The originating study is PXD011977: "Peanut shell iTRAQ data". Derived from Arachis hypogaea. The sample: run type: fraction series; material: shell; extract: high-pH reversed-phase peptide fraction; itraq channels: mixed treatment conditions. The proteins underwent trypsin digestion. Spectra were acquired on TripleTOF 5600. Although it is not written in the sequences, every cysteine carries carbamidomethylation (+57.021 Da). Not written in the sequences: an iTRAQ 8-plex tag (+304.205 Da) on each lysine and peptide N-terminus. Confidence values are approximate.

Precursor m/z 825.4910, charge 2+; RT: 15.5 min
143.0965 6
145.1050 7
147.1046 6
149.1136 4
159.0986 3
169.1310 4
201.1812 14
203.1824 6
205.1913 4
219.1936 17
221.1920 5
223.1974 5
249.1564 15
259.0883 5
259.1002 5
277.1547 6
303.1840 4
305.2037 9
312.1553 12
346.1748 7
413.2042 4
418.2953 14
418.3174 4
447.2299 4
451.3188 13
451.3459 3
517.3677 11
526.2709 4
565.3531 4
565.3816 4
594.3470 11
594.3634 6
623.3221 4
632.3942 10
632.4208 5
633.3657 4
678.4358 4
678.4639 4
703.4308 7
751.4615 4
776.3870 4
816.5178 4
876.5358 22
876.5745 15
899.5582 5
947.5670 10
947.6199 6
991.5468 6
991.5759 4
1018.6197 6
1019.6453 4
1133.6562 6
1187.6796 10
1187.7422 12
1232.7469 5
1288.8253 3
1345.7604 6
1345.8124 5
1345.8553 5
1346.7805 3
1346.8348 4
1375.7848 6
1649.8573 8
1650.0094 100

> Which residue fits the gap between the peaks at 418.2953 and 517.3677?
That is a gap of 99.0724, so it matches valine (V) (residue mass 99.0684).

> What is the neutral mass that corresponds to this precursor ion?
1648.967 Da [(m/z − 1.00728) × 2].

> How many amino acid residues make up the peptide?
A total of 11 residues.

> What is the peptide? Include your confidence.
LVDAPVSGGVK (0.99)

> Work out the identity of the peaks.
451.3188 y_1
751.4615 y_5
1018.6197 y_8
1133.6562 y_9
418.2953 b_1
517.3677 b_2
632.3942 b_3
703.4308 b_4
899.5582 b_6
1650.0094 prec

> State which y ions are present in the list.
y1, y5, y8 and y9.

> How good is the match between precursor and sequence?
Expected m/z 825.5059; deviation -18.1 ppm.

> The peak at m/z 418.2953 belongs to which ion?
The peak at m/z 418.2953 is b_1: the first residue (L), charge 1+.